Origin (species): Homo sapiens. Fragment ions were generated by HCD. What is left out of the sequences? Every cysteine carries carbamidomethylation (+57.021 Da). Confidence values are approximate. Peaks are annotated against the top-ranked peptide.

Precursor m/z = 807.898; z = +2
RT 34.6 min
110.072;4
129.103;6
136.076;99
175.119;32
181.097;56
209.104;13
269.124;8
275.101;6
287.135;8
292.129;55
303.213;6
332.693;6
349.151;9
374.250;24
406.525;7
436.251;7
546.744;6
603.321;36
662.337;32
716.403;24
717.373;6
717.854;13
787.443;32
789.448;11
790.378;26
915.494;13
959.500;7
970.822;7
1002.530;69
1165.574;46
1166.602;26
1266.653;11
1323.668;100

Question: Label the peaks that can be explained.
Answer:
175.119  y1
303.213  y2
374.250  y3
603.321  y5
716.403  y6
787.443  y7
915.494  y8
1002.530  y9
1266.653  y11
1323.668  y12
662.337  y12^2
292.129  b2
349.151  b3
717.854  y13-NH3^2
275.101  b2-NH3
269.124  int. QGT-H2O
287.135  int. QGT
136.076  immonium Y

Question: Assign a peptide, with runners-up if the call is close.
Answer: YQGTYSQALNDAKR
Confidence in the match: very high, 99%

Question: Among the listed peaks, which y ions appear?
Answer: y1, y2, y3, y5, y6, y7, y8, y9, y11 and y12.

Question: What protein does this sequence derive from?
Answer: FAS-associated factor 2 (FAF2, Q96CS3), residues 155 to 168.